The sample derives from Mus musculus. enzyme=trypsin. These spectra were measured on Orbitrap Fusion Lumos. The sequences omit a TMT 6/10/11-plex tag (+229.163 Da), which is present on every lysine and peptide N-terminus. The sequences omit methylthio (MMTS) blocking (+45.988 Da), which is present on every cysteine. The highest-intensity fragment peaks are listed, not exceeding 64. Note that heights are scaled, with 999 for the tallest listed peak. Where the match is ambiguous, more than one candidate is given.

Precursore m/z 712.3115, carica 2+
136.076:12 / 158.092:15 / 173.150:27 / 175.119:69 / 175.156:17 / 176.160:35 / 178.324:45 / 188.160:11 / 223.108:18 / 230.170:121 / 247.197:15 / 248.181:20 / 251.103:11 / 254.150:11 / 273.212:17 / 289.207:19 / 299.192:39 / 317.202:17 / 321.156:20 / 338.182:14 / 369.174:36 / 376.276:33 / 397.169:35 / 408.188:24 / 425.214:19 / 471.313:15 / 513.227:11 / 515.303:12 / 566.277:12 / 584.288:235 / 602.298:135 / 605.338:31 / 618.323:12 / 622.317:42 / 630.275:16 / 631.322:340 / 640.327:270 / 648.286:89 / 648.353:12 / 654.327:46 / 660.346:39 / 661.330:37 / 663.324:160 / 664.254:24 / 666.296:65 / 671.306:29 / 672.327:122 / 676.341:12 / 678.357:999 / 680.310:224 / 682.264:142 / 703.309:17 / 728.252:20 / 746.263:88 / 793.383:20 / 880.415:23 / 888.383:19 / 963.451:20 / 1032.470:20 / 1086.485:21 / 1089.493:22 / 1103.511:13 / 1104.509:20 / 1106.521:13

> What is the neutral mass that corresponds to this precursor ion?
1422.608 Da, i.e. (m/z − 1.00728) × 2.

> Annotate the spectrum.
175.119 y1, 338.182 y2, 425.214 y3, 678.357 y6, 793.383 y7, 880.415 y8, 397.169 b1, 746.263 b4, 158.092 y1-NH3, 321.156 y2-NH3, 408.188 y3-NH3, 660.346 y6-H2O, 661.330 y6-NH3, 963.451 y9-CH4SO, 648.286 b4-H3PO4, 682.264 b4-CH4SO, 728.252 b4-H2O, 369.174 a1, 663.324 precursor-H3PO4²⁺, 680.310 precursor-CH4SO²⁺, 703.309 precursor-H2O²⁺, 223.108 int SY-CO, 251.103 int SY, 254.150 int PGV, 136.076 imm Y, 230.170 tag ion

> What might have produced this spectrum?
S[Phospho]M[Oxidation]SDPGVSYR (confident, 98%)